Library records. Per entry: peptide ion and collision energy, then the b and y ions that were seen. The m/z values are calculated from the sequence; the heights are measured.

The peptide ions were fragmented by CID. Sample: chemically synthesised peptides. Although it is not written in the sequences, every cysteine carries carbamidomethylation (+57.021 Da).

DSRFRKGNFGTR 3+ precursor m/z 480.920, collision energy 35
167.0977 2 y3^2+
175.1190 65 y1
203.0663 3 b2
240.6319 9 y4^2+
276.1666 14 y2
326.1641 2 y6^2+
331.6721 51 b5^2+
333.1881 58 y3
359.1674 29 b3
390.2116 43 y7^2+
395.7196 30 b6^2+
506.2358 15 b4
541.7963 97 y9^2+
554.7859 41 b9^2+
583.2967 58 b10^2+
594.2994 45 y5
619.8469 54 y10^2+
633.8206 100 b11^2+
651.3209 65 y6
662.3369 15 b5
663.3629 9 y11^2+
779.4158 61 y7
847.4533 1 b7

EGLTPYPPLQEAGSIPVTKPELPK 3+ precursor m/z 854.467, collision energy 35
300.1554 13 b3
356.2236 7 y6^2+
357.2496 5 y3
401.2031 100 b4
456.2816 1 y8^2+
486.2922 2 y4
498.2558 6 b5
504.8080 43 y9^2+
561.3501 2 y10^2+
583.3450 8 y5
604.8661 1 y11^2+
633.3768 9 y12^2+
661.3192 41 b6
668.8954 5 y13^2+
711.4399 10 y6
733.4167 8 y14^2+
758.3719 17 b7
797.4460 13 y15^2+
812.4876 6 y7
911.5560 5 y8
968.5088 2 b9
990.0278 1 b19^2+
1008.6088 97 y9
1038.5542 1 b20^2+
1096.5674 4 b10
1121.6929 3 y10
1159.6176 6 b22^2+
1188.1647 2 y22^2+
1208.1439 5 b23^2+
1208.7249 8 y11
1225.6100 3 b11
1265.7463 3 y12
1296.6471 2 b12
1336.7834 1 y13
1353.6685 1 b13
1440.7006 5 b14
1465.8260 1 y14
1850.9535 1 b18

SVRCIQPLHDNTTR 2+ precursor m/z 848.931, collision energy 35
276.1666 2 y2
343.2088 8 b3
377.2143 3 y3
421.2211 2 b7^2+
477.2436 1 y8^2+
491.2572 72 y4
503.2395 4 b4
541.2729 2 y9^2+
597.8149 2 y10^2+
603.8060 4 b10^2+
606.2842 16 y5
616.3235 45 b5
660.8275 9 b11^2+
677.8303 5 y11^2+
711.3513 4 b12^2+
743.3431 14 y6
744.3821 31 b6
755.8808 7 y12^2+
761.8752 4 b13^2+
805.4150 19 y13^2+
856.4272 2 y7
953.4799 27 y8
954.5189 24 b8
1081.5385 6 y9
1091.5779 15 b9
1194.6226 7 y10
1206.6049 100 b10
1320.6477 4 b11
1354.6532 10 y11
1421.6954 1 b12
1522.7430 4 b13

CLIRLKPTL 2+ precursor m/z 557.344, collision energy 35
233.1496 5 y2
272.1572 1 b4^2+
274.1220 5 b2
286.1943 1 y5^2+
330.2024 37 y3
364.2449 1 y6^2+
387.2061 3 b3
392.7467 2 b6^2+
420.7869 1 y7^2+
441.2731 13 b7^2+
458.2973 4 y4
477.3289 3 y8^2+
491.7970 16 b8^2+
543.3072 6 b4
571.3813 1 y5
656.3912 7 b5
727.4825 4 y6
784.4862 100 b6
840.5665 6 y7
881.5389 1 b7
953.6506 1 y8
982.5866 1 b8

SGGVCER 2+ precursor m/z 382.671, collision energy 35
145.0608 11 b2
175.1190 7 y1
202.0822 17 b3
282.1339 3 y4^2+
301.1506 32 b4
304.1616 8 y2
310.6447 17 y5^2+
339.1554 10 y6^2+
461.1813 3 b5
464.1922 100 y3
563.2606 11 y4
590.2239 3 b6
620.2820 35 y5
677.3035 4 y6

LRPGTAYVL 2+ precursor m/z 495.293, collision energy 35
231.1703 5 y2
263.1608 1 b5^2+
270.1924 12 b2
298.6794 1 b6^2+
367.2452 1 b3
380.2110 6 b7^2+
394.2336 1 y3
424.2667 1 b4
429.7452 100 b8^2+
438.7505 1 y8^2+
465.2708 1 y4
525.3143 1 b5
566.3184 1 y5
596.3515 2 b6
623.3399 1 y6
720.3926 20 y7
759.4148 15 b7
858.4832 14 b8
876.4938 1 y8

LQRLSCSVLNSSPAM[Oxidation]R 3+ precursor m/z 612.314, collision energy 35
175.1190 1 y1
197.0994 1 y3^2+
242.1499 4 b2
245.6257 7 y4^2+
256.1712 2 b4^2+
289.1418 3 y5^2+
322.1544 4 y2
332.6578 3 y6^2+
379.7025 3 b6^2+
389.6793 8 y7^2+
393.1915 4 y3
398.2510 7 b3
423.2185 4 b7^2+
446.2213 15 y8^2+
472.7527 66 b8^2+
490.2442 79 y4
511.3351 16 b4
529.2948 60 b9^2+
539.2715 15 y10^2+
577.2762 100 y5
586.3162 66 b10^2+
598.3671 31 b5
619.2868 5 y11^2+
629.8323 39 b11^2+
664.3083 90 y6
673.3483 52 b12^2+
719.3448 5 y13^2+
721.8746 11 b13^2+
757.3932 7 b14^2+
758.3978 11 b6
778.3512 73 y7
797.3954 15 y14^2+
830.9109 11 b15^2+
845.4298 14 b7
861.4247 8 y15^2+
891.4353 30 y8
944.4982 47 b8
990.5037 5 y9
1057.5823 16 b9
1077.5358 8 y10
1171.6252 4 b10
1258.6572 1 b11
1345.6892 2 b12
1442.7421 1 b13
1513.7792 1 b14

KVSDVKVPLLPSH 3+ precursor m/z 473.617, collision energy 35
156.0768 57 y1
158.1050 1 b3^2+
170.5844 1 y3^2+
227.1264 11 y4^2+
228.1707 12 b2
243.1088 18 y2
265.1526 2 b5^2+
315.2027 3 b3
329.2001 7 b6^2+
332.1949 100 y6^2+
340.1616 31 y3
378.7343 41 b7^2+
381.7291 33 y7^2+
427.2607 21 b8^2+
430.2296 58 b4
445.7766 57 y8^2+
453.2456 61 y4
483.8028 6 b9^2+
495.3108 31 y9^2+
529.2980 22 b5
540.3448 21 b10^2+
566.3297 22 y5
588.8712 38 b11^2+
596.3402 40 y11^2+
632.3872 31 b12^2+
645.8745 54 y12^2+
657.3930 23 b6
663.3824 68 y6
756.4614 23 b7
762.4509 13 y7
853.5142 2 b8
890.5458 1 y8
966.5983 1 b9
989.6143 1 y9
1079.6823 1 b10
1104.6411 1 y10
1176.7351 1 b11
1191.6732 1 y11

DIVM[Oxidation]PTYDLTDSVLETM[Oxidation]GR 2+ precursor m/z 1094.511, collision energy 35
328.1867 3 b3
379.1758 3 y3
475.2221 19 b4
480.2235 19 y4
512.2424 1 y9^2+
572.2748 2 b5
609.2661 27 y5
619.3083 1 y11^2+
673.3225 2 b6
722.3502 40 y6
758.3534 1 y13^2+
808.8773 1 y14^2+
821.4186 10 y7
836.3859 12 b7
857.4036 40 y15^2+
908.4506 25 y8
930.9213 100 y16^2+
951.4128 8 b8
980.4556 23 y17^2+
1023.4775 23 y9
1036.9976 2 y18^2+
1064.4968 15 b9
1124.5253 30 y10
1165.5446 8 b10
1237.6093 18 y11
1280.5715 11 b11
1352.6362 38 y12
1367.6035 5 b12
1466.6720 10 b13
1515.6996 11 y13
1579.7560 11 b14
1616.7472 3 y14
1708.7986 11 b15
1713.8000 87 y15
1809.8463 3 b16
1860.8354 5 y16
1956.8817 2 b17
1959.9038 1 y17